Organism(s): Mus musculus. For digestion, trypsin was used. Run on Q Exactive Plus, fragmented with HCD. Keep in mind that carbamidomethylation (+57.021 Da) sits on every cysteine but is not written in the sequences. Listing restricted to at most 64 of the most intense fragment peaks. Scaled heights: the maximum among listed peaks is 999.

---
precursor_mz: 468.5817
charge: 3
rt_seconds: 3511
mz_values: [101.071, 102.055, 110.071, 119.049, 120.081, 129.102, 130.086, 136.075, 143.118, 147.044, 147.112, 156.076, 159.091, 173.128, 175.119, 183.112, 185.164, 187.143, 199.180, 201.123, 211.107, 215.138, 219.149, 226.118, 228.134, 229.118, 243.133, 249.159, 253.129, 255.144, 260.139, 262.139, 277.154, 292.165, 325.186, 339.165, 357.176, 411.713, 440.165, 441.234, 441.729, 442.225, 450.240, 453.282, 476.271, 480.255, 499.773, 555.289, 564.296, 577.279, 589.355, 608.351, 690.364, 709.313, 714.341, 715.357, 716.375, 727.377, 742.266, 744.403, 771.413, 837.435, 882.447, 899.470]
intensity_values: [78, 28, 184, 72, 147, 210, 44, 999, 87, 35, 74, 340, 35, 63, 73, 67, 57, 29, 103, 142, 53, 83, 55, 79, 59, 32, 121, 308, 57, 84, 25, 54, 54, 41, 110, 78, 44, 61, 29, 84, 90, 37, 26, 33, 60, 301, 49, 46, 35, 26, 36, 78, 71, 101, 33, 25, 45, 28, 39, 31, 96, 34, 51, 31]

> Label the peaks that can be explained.
156.076 y1+ +H
255.144 y2+ +V
480.255 y4+ +PQ
608.351 y5+ +K
771.413 y6+ +Y
899.470 y7+ +Q
450.240 y7++
499.773 y8++ +V
564.296 y9++ +E
277.154 b2+ +YL
882.447 y7-NH3+
441.729 y7-NH3++
555.289 y9-H2O++
249.159 a2+
201.123 int(EV-CO)
211.107 int(EV-H2O)
215.138 int(LE-CO)
226.118 int(PQ)
228.134 int(VQ)
229.118 int(EV)
243.133 int(LE)
292.165 int(YK)
325.186 int(PQV)
339.165 int(EVQ-H2O)
357.176 int(EVQ)
453.282 int(KPQV)
101.071 Q immonium
102.055 E immonium
110.071 H immonium
136.075 Y immonium

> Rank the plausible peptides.
YLEVQYKPQVH (secure)

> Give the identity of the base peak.
What appears at m/z 136.075 is Y immonium, namely the immonium ion of tyrosine.